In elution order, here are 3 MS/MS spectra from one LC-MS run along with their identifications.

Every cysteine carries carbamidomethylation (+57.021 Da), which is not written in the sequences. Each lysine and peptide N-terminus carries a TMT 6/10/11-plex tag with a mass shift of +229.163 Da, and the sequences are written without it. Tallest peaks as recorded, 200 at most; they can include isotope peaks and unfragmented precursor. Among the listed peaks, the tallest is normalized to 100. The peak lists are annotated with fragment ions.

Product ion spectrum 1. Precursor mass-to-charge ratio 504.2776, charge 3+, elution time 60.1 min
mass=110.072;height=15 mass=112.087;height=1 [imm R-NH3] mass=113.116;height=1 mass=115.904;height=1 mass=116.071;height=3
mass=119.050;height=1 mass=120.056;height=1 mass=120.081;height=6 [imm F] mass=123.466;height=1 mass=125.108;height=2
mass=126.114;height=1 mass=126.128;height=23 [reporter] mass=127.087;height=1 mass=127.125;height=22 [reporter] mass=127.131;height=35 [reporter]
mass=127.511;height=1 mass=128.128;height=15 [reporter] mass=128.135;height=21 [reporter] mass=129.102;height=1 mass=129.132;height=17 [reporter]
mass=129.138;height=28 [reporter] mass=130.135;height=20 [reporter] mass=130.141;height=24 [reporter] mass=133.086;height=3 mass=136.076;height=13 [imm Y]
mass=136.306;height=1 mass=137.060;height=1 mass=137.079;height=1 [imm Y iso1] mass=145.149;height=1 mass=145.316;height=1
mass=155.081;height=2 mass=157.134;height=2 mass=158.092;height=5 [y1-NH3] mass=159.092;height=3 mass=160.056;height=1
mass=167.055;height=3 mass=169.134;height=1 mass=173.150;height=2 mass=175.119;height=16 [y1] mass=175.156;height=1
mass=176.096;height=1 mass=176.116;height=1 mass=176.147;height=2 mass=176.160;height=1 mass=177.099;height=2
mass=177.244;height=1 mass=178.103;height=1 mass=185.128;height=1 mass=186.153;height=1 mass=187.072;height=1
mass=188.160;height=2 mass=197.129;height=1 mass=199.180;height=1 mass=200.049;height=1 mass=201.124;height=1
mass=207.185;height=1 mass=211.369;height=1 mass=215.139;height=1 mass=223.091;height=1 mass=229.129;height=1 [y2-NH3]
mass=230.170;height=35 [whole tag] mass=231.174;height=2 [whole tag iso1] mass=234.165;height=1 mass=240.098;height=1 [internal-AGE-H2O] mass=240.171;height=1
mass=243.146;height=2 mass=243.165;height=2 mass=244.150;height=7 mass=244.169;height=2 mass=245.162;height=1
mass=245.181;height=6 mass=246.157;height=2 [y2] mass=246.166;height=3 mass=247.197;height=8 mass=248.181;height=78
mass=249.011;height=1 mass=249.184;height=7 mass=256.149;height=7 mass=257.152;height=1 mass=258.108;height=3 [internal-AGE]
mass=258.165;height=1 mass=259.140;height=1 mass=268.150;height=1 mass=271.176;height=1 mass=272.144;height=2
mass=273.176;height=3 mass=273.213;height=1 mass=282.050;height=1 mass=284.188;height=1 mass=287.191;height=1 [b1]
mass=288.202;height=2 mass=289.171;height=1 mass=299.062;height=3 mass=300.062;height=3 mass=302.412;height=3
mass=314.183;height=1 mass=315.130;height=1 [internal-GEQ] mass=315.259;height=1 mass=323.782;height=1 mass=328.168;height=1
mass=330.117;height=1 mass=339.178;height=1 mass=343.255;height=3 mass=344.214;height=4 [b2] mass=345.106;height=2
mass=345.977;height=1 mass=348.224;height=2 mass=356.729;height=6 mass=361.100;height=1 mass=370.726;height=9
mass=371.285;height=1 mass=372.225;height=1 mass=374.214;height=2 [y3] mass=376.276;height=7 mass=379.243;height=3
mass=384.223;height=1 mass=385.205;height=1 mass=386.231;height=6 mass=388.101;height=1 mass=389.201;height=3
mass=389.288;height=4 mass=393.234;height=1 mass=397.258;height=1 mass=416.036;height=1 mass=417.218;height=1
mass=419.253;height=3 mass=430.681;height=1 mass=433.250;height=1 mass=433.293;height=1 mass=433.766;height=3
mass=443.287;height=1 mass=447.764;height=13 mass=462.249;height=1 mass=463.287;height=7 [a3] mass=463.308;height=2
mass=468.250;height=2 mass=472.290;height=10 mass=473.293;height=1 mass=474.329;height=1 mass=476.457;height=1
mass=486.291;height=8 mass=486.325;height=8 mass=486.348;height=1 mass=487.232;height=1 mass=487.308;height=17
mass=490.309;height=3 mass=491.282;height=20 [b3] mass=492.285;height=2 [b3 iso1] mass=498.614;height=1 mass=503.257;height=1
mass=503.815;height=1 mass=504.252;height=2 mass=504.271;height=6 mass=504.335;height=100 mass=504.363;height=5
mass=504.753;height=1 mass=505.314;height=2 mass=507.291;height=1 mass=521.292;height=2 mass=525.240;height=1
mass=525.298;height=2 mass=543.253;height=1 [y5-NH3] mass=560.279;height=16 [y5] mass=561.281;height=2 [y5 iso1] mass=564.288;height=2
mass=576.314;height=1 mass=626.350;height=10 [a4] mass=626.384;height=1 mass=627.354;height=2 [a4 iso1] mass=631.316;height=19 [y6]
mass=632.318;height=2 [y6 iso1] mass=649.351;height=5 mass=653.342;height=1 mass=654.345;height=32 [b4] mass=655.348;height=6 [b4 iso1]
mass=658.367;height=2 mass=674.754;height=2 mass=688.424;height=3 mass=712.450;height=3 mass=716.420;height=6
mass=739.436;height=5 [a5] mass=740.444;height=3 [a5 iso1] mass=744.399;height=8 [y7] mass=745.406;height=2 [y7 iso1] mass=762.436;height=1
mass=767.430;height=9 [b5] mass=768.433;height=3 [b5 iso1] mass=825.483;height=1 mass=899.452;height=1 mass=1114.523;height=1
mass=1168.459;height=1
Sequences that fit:
1) GGFYILAGEQAR, probability 99%
Backbone bonds with an ion: 10 of 11
Measured neutral mass: 1509.811 Da

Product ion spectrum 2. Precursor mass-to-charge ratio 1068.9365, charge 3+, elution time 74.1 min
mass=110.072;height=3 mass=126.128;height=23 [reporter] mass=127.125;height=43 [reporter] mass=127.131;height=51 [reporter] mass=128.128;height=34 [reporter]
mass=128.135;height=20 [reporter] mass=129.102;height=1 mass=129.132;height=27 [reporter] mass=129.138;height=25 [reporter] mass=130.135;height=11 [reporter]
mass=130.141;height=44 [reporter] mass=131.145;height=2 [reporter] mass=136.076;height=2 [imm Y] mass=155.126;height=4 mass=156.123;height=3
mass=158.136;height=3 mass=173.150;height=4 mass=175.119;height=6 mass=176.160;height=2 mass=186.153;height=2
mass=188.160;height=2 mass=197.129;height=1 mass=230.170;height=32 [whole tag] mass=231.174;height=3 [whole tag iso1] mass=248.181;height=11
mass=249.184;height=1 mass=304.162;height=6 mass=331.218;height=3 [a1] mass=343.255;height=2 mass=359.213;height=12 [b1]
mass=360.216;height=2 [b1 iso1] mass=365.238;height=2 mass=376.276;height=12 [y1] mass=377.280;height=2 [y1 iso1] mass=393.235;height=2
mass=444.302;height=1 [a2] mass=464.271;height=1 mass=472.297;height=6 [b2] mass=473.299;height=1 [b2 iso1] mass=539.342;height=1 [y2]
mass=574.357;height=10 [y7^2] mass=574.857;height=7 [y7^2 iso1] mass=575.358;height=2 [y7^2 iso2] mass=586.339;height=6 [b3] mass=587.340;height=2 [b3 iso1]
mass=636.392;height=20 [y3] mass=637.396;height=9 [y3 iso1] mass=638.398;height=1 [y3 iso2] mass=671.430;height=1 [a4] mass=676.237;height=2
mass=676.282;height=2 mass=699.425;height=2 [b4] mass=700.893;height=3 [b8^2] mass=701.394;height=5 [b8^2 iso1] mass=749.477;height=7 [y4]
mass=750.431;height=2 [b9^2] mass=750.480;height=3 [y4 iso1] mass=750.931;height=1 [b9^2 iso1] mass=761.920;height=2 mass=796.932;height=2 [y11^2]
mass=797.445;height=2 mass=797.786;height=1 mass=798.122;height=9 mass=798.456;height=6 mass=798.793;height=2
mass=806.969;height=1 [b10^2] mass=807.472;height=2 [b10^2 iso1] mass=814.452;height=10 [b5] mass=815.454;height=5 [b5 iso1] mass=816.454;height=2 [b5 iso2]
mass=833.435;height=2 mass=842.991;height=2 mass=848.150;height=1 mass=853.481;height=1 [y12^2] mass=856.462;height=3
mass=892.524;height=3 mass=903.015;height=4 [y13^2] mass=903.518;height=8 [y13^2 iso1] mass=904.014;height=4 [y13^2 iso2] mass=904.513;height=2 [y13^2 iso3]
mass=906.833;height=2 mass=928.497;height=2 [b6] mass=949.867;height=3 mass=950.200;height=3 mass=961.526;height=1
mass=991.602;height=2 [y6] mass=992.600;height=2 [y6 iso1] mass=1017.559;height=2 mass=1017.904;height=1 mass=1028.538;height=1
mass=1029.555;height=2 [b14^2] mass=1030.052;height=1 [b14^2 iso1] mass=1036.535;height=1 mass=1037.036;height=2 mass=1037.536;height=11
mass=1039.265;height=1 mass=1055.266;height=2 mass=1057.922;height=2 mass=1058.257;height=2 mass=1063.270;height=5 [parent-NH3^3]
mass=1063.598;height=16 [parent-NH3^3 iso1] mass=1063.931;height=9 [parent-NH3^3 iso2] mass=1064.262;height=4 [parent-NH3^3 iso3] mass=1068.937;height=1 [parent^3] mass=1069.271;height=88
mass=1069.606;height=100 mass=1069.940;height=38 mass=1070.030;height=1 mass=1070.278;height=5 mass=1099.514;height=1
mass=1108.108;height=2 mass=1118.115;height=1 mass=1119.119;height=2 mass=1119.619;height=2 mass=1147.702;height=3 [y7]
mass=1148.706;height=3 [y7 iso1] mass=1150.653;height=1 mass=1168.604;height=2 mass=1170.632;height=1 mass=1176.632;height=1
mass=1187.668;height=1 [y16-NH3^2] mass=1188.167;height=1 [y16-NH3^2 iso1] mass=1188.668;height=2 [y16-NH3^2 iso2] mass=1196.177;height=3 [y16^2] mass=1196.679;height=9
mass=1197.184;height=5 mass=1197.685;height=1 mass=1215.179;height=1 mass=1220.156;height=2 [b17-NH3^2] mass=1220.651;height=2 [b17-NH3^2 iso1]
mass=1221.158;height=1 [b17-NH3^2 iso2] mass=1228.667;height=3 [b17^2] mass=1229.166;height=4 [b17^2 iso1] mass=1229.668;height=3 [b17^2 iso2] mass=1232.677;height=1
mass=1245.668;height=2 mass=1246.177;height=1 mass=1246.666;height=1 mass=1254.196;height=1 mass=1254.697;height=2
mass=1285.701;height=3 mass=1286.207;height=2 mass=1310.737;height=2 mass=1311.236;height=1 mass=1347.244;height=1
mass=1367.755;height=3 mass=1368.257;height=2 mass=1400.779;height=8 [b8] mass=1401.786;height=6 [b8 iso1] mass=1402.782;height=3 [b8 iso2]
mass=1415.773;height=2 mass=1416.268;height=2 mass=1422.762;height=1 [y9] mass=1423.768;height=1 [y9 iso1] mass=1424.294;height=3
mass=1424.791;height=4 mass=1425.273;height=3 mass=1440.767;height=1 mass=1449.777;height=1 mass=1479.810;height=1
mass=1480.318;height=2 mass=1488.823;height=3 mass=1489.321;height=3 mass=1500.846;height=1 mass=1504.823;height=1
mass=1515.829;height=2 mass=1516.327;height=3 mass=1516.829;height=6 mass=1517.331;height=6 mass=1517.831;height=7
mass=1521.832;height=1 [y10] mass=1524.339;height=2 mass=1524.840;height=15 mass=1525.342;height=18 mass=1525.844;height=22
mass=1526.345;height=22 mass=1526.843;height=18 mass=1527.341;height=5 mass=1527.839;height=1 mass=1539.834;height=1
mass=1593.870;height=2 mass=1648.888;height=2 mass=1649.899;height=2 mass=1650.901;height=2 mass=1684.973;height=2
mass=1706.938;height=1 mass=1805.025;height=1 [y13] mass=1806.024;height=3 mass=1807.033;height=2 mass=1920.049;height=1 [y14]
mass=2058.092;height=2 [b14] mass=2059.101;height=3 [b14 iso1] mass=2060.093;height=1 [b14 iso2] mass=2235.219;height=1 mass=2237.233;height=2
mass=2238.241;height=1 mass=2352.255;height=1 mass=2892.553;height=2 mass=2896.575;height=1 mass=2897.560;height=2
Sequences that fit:
1) ELNLDNKDVLAVCDRLEIPYK, probability 99%
Backbone bonds with an ion: 18 of 20
Measured neutral mass: 3203.788 Da

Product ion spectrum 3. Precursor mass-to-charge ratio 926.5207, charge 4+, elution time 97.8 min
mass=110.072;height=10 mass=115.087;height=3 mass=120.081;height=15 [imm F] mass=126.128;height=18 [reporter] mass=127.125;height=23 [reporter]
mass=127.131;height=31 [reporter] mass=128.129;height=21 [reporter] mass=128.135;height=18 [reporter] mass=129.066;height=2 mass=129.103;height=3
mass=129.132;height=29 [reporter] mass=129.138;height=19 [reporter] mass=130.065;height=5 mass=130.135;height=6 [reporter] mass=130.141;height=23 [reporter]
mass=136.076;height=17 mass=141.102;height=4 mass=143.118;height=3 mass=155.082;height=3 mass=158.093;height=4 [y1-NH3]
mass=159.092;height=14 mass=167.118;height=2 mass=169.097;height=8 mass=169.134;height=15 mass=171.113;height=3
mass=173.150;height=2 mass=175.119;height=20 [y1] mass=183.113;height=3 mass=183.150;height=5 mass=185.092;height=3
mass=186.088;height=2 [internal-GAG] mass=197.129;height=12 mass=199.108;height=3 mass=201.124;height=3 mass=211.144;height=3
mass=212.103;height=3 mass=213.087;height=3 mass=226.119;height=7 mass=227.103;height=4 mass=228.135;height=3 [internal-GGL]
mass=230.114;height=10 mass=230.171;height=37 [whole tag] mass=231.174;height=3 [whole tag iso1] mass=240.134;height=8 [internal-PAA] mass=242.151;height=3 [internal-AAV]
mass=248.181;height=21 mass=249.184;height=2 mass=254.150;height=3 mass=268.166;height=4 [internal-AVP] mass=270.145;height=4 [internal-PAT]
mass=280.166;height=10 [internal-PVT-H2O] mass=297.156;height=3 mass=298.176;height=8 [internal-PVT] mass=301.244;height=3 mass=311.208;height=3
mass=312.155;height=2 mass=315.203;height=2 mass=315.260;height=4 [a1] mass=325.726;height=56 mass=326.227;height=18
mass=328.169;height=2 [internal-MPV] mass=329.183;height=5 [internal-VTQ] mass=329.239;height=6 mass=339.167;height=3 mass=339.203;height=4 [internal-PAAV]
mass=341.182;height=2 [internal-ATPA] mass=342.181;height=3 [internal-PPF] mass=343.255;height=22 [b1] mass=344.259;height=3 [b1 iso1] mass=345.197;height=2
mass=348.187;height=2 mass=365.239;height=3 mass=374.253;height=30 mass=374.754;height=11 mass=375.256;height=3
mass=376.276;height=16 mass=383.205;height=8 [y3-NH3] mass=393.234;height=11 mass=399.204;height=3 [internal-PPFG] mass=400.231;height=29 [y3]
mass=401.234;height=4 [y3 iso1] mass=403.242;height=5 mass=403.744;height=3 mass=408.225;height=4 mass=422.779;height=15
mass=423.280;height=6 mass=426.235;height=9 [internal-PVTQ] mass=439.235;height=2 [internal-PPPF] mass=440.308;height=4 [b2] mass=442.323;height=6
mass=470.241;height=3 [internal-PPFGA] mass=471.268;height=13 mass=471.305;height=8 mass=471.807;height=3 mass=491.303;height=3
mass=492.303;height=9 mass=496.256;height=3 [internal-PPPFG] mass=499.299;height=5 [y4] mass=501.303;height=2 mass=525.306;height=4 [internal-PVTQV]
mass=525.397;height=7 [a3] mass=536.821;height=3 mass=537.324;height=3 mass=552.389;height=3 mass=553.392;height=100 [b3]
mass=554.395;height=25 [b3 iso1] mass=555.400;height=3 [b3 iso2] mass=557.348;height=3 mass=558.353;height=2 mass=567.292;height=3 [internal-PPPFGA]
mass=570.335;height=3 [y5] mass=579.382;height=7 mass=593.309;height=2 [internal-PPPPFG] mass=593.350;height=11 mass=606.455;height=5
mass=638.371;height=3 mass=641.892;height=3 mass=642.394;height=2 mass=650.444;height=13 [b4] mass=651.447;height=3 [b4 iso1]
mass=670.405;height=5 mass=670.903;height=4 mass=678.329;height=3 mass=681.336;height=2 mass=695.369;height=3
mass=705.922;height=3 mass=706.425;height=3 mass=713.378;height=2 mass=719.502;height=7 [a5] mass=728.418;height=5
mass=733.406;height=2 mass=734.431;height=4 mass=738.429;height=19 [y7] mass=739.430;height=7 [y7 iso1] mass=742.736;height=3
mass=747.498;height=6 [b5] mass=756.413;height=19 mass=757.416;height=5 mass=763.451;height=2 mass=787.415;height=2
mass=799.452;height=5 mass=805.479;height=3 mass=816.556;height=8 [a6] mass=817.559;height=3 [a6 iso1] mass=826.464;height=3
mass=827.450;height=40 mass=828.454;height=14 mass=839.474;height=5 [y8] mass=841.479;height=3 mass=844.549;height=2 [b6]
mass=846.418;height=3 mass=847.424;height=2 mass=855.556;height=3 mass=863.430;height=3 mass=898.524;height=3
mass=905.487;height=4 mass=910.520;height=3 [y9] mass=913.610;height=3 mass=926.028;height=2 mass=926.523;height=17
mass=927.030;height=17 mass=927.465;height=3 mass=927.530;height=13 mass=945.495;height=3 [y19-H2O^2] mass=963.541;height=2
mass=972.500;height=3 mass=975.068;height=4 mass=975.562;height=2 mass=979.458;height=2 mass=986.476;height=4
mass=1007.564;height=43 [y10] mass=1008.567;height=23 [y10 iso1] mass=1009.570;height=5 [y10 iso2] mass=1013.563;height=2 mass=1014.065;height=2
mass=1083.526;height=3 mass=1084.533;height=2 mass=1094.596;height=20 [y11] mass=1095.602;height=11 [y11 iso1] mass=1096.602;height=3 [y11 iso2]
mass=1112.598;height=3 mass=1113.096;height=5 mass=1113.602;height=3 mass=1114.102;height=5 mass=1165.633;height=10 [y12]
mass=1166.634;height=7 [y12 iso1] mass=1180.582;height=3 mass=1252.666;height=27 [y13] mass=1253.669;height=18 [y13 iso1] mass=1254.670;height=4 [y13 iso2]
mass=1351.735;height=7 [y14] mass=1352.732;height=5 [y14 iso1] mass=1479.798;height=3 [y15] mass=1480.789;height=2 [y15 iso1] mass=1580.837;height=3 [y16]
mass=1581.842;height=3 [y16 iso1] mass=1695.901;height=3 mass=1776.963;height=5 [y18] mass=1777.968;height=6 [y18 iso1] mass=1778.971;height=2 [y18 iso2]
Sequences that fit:
1) LPLPPPPPPFGAGGLSAMPVTQVSASPATPAAVPQR, probability 90%
Backbone bonds with an ion: 21 of 35
Measured neutral mass: 3702.054 Da

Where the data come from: The sample was obtained from Synechococcus elongatus PCC 7942 = FACHB-805. The study installs and optimizes an orthogonal degron system for inducible, controlled protein degradation in the cyanobacterium Synechococcus elongatus PCC 7942. Proteome-wide effects were assessed by TMT-labelled quantitative proteomics comparing uninduced cultures with cultures induced for 2 h and 4 h, three replicates each, all multiplexed in one run. Acetone precipitation, TFE-assisted reduction/alkylation, trypsin/LysC digestion, C18 StageTip cleanup, TMT labelling and pooling; nanoLC C18 125-min gradient on Q Exactive HF-X, top-15 HCD DDA. Experimental condition: strain: PCC 7942; method: TMT labelling, nanoLC-MS/MS Q Exactive HF-X, HCD DDA; mixed conditions: uninduced, 2 h induced, 4 h induced degron system (3 replicates each). The peptides result from digestion with trypsin.